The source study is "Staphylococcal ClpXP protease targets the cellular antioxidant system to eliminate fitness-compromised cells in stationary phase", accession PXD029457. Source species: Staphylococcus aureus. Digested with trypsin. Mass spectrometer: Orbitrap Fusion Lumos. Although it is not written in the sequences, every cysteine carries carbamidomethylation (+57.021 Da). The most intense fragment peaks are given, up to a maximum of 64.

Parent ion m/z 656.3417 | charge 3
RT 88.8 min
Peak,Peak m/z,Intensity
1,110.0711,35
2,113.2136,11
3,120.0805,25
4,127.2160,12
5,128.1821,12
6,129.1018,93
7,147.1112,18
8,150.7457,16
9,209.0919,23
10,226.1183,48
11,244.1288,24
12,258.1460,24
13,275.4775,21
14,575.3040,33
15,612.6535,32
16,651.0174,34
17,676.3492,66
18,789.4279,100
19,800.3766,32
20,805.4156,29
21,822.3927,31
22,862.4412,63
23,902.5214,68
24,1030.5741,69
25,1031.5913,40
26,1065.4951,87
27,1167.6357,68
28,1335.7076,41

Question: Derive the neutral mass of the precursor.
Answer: Taking the proton mass 1.00728 off the m/z and then multiplying by 3 gives 1966.003 Da.

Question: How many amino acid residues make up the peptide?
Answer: Residue count: 17.

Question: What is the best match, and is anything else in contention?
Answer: DKNDDIVHQILTEGLEK
Confidence: 99%

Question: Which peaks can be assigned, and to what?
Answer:
147.1112 → y1
575.3040 → y5
676.3492 → y6
789.4279 → y7
902.5214 → y8
1030.5741 → y9
1167.6357 → y10
805.4156 → y14++
862.4412 → y15++
244.1288 → b2
800.3766 → b7
1065.4951 → b9
129.1018 → y1-H2O
258.1460 → y2-H2O
226.1183 → b2-H2O
110.0711 → Imm-H

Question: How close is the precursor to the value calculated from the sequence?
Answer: +1.3 ppm, based on a calculated m/z of 656.3409.

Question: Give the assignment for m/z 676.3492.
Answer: m/z 676.3492 is identified as y6, representing the last 6 residues (TEGLEK), charge 1+.